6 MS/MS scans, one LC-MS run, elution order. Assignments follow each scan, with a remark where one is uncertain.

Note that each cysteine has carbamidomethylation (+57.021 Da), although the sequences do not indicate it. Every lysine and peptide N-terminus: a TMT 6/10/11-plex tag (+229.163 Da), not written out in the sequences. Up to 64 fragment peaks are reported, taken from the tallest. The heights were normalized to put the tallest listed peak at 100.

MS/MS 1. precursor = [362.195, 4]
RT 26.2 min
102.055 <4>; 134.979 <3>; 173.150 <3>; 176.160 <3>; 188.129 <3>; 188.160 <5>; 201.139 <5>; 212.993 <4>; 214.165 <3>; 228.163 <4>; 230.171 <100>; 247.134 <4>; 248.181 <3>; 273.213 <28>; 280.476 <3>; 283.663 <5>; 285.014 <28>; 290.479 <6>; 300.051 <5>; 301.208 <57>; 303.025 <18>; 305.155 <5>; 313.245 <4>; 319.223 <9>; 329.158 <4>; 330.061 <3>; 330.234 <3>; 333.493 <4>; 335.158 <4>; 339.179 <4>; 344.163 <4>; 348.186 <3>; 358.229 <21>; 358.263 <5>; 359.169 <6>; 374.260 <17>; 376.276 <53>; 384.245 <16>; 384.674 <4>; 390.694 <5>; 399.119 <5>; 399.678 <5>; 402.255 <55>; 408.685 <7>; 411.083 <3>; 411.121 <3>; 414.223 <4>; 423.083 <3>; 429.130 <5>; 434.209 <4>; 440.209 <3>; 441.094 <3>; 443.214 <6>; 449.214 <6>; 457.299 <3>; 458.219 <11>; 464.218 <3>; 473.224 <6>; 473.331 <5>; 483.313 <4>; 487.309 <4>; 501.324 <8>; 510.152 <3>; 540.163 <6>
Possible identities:
- ATVVESSEK with a calcium ion in place of two protons (+37.947 Da) (unlocalised): 90%
Peak identities: imm. E 102.055 | cleaved tag 230.171 | a1 273.213 | b1 301.208 | y1-H2O 358.263 | y4(2+) 359.169 | a2 374.260 | y1 376.276 | b2-H2O 384.245 | b2 402.255 | y6-H2O(2+) 464.218 | y6(2+) 473.224 | a3 473.331 | b3-H2O 483.313 | b3 501.324

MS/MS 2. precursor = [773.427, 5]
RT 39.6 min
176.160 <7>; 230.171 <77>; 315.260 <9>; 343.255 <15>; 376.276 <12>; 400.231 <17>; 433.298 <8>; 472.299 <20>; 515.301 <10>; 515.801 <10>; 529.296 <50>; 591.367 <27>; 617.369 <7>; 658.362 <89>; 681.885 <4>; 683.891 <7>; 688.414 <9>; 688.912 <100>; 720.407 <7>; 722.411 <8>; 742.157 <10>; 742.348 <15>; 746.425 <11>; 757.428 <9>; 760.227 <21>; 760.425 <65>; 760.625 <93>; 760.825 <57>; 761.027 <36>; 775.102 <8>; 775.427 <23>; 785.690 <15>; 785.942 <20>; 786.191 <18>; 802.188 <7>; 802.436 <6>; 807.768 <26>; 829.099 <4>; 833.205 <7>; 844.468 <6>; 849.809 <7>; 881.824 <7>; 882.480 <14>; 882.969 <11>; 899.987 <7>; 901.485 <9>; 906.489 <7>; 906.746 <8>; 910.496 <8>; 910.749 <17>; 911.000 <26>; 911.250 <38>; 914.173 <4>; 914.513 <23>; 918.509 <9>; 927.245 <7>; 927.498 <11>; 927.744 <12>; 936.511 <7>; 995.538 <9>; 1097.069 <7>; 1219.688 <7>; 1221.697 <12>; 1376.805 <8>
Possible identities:
- LEADVSGRPPPTM(ox)EWTKDGKELEGTGK isolated at M+2: 60%
- LEADVSGRPPPTMEW(ox)TKDGKELEGTGK isolated at M+2: 15%
- LEADVSGRP(ox)PPTMEWTKDGKELEGTGK isolated at M+2: 5%
- LEADVSGRPP(ox)PTMEWTKDGKELEGTGK isolated at M+2: 5%
The site of the modification is ambiguous.
Peak identities for the first candidate: cleaved tag 230.171 | a1 315.260 | b1 343.255 | y1 376.276 | internal-VSGR 400.231 | y2 433.298 | b2 472.299 | b8(2+) 529.296 | y4 591.367 | b4 658.362 | y9(2+) 688.912 | y5 720.407 | y10(2+) 746.425 | b5 757.428 | precursor-CH4SO(5+) 760.227 | internal-WTKD 760.425 | b18(3+) 829.099 | b6 844.468 | b7 901.485 | y9 1376.805

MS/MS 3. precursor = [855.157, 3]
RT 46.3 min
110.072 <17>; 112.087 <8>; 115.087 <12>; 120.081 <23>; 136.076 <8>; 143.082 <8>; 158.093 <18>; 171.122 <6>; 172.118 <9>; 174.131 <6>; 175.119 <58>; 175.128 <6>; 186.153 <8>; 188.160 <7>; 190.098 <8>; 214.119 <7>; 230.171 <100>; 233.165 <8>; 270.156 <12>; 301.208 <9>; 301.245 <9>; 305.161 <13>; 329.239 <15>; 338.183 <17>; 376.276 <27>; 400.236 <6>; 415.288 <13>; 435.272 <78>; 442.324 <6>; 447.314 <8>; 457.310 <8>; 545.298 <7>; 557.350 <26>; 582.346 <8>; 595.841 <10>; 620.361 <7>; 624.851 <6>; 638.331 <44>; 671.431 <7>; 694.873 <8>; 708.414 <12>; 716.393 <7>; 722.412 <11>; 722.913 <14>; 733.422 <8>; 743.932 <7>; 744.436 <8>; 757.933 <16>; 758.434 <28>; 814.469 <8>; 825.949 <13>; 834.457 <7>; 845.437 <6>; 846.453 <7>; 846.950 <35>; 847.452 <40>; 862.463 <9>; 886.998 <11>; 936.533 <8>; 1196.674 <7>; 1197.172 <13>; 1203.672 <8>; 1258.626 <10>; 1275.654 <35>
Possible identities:
- VLDRPGPPEGPLAVSGVTSEK: 40%
- none of these: 60%
Peak identities: imm. R-NH3 112.087 | cleaved tag 230.171 | a1 301.245 | b1 329.239 | y1 376.276 | b2 442.324 | b3 557.350 | b9(2+) 595.841 | b14(2+) 814.469

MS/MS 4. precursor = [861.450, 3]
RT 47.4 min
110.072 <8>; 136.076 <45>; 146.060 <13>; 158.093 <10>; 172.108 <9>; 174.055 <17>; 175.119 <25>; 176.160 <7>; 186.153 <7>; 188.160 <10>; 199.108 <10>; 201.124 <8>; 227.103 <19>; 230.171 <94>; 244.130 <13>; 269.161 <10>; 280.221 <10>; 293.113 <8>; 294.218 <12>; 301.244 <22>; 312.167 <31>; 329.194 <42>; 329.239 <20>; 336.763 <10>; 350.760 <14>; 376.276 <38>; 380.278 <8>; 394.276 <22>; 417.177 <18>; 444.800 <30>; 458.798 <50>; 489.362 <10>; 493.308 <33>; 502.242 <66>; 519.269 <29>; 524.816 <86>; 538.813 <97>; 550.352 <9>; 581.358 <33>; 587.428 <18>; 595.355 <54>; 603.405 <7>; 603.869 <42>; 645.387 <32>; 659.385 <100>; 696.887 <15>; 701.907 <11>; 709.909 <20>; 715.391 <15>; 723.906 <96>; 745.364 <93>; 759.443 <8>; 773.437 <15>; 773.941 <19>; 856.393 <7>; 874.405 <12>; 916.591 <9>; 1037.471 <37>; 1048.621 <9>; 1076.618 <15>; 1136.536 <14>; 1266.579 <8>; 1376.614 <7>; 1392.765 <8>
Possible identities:
- KLSECLQEVYEPEW(kyn)PGR: 90%
Peak identities: imm. Y 136.076 | y1-NH3 158.093 | y1 175.119 | internal-EP-CO 199.108 | internal-LS 201.124 | internal-EP 227.103 | cleaved tag 230.171 | internal-YE 293.113 | b1(2+) 294.218 | y3-NH3 312.167 | y3 329.194 | b2(2+) 350.760 | b3(2+) 394.276 | internal-PEW(kyn) 417.177 | b4(2+) 458.798 | y4-NH3 502.242 | y4 519.269 | b5(2+) 538.813 | b1 587.428 | b6(2+) 595.355 | b7(2+) 659.385 | b8-NH3(2+) 715.391 | b8(2+) 723.906 | y6 745.364 | b9(2+) 773.437 | b9(2+) iso1 773.941 | y7-H2O 856.393 | y7 874.405 | b4 916.591 | y8 1037.471 | a5 1048.621 | b5 1076.618 | y9 1136.536 | y11-NH3 1376.614

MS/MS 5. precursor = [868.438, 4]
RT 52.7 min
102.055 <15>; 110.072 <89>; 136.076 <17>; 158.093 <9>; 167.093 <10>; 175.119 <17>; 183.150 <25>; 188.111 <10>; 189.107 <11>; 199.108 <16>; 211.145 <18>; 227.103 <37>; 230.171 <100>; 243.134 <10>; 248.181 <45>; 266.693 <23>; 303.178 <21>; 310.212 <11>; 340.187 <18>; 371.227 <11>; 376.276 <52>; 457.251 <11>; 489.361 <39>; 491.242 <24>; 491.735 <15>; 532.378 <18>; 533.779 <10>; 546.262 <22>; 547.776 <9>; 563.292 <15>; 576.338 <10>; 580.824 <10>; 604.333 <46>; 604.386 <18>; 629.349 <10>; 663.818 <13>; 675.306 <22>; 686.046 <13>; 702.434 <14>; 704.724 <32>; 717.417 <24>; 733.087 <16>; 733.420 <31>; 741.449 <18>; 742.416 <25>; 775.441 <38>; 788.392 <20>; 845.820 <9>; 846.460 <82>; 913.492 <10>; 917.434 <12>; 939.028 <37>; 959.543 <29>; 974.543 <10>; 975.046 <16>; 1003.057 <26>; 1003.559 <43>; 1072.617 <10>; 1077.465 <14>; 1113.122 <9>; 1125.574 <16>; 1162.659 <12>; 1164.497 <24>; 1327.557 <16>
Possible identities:
- TCILEILSSTKGDAGHYSCEIENEAGR isolated at M+2: 99%
Peak identities: imm. E 102.055 | imm. H 110.072 | imm. Y 136.076 | y1-NH3 158.093 | y1 175.119 | cleaved tag 230.171 | y3 303.178 | y5 546.262 | a3 576.338 | b3 604.333 | y6 675.306 | b4 717.417 | y7 788.392 | b5 846.460 | y8 917.434 | b13(2+) 939.028 | b6 959.543 | b14(2+) 974.543 | b14(2+) iso1 975.046 | b15(2+) 1003.057 | b15(2+) iso1 1003.559 | y9 1077.465 | y10 1164.497 | y11 1327.557

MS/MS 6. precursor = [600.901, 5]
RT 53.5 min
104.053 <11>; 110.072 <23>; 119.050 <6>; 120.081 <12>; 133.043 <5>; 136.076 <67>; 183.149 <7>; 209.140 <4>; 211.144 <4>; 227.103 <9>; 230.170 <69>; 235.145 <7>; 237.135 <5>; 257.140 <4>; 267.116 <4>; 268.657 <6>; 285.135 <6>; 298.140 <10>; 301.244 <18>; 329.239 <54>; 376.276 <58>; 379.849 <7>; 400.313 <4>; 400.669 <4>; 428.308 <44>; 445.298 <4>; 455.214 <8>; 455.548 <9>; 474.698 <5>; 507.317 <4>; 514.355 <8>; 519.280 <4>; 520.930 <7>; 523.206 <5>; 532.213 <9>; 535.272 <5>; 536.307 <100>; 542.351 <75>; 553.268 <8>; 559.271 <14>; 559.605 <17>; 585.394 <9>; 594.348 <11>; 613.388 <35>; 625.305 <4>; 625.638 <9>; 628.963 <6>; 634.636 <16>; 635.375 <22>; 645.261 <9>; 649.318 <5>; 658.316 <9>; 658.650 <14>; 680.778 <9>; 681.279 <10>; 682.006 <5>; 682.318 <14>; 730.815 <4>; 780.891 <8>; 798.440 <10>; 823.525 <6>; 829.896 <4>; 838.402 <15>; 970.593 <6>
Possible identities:
- VVNAPIFHVNSDDPEAVMYVCK + a calcium ion in place of two protons (+37.947 Da) (site open): 90%
Peak identities: imm. M 104.053 | imm. H 110.072 | imm. F 120.081 | imm. C(cam) 133.043 | imm. Y 136.076 | internal-PI-CO 183.149 | internal-HV-CO 209.140 | internal-PI 211.144 | internal-PE 227.103 | cleaved tag 230.170 | internal-HV 237.135 | internal-FH-CO 257.140 | y2(2+) 268.657 | internal-FH 285.135 | internal-PEA 298.140 | a1 301.244 | b1 329.239 | y1 376.276 | a2 400.313 | b2 428.308 | a3 514.355 | y2-NH3 519.280 | y2 536.307 | b3 542.351 | a4 585.394 | b4 613.388 | y3 635.375 | b12(2+) 780.891 | y4 798.440 | b6 823.525 | b13-NH3(2+) 829.896 | b13(2+) 838.402 | b7 970.593

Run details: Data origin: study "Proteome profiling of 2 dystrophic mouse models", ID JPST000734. The sample was obtained from Mus musculus. Experimental condition: strain: C57BL/6 background; material: tibialis anterior muscle; health: mixed: healthy and Duchenne muscular dystrophy models; time: 80 weeks of age; multiplexed genotypes: wild type, mdx, mdx52 (3 mice each); fraction: IEF fraction 56. Digestion enzyme: trypsin. Which instrument and fragmentation? Q Exactive and HCD.